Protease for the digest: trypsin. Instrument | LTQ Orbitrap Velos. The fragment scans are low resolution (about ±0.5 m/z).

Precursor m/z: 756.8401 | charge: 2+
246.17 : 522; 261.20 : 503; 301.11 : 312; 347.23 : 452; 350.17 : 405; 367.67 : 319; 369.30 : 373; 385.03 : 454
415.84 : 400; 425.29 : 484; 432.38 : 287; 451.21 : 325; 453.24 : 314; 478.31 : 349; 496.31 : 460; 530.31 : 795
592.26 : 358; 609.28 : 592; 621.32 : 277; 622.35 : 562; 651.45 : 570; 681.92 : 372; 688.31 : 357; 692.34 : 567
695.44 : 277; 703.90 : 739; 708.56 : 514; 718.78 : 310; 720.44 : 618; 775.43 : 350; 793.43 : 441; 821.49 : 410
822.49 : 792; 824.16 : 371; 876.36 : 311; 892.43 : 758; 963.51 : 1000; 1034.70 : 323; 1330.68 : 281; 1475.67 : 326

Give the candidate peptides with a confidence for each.
AYDEAAATQC(cam)DAVK
Conf.: high
Competing matches: nothing close

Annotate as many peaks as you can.
963.51 y(9) | 892.43 y(8) | 720.44 y(6) | 692.34 b(7) | 246.17 y(2) | 793.43 b(8) | 821.49 y(7) | 350.17 b(3) | 592.26 y(5) | 1034.70 y(10) | 432.38 y(4) | 621.32 b(6)

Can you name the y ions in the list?
y2, y4, y5, y6, y7, y8, y9 and y10.

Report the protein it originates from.
DUF7623 domain-containing protein (CGC21_1695, A0A504XRL9), residues 4016 to 4029; it is shared, with other genes numbering 2.

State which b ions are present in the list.
b3, b6, b7 and b8.